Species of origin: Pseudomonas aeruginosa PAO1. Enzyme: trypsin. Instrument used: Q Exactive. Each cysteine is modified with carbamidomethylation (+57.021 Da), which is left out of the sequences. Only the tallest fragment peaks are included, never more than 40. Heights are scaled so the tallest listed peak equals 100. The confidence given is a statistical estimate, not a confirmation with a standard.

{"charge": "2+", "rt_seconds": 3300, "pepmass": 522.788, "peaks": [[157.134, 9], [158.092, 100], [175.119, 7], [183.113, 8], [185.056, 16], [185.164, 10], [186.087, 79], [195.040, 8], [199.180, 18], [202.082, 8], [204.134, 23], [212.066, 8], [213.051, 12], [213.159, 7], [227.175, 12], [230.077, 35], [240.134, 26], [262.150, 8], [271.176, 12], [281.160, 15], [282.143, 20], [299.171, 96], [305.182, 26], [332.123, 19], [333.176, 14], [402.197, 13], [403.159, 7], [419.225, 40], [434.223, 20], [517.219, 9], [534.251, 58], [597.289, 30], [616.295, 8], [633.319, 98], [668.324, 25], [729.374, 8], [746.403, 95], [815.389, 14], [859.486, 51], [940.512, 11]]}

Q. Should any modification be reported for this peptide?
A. Negative.

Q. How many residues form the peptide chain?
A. 10 residues.

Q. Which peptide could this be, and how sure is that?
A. NALLVDNTGK 0.99

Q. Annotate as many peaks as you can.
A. y2 204.13, y3 305.18, y4 419.23, y5 534.25, y6 633.32, y7 746.40, y8 859.49, b2 186.09, b3 299.17, y4-NH3 402.20, y6-NH3 616.30, y7-NH3 729.37, b3-H2O 281.16, b3-NH3 282.14, a2 158.09, a3 271.18, int. LV-CO 185.16, int. LL-CO 199.18, int. LV 213.16, int. LL 227.18
Looks chimeric with: DNFAYTGEK [z=2] - b2 230.08, y3 333.18, y4 434.22, y5 597.29, y6 668.32, y7 815.39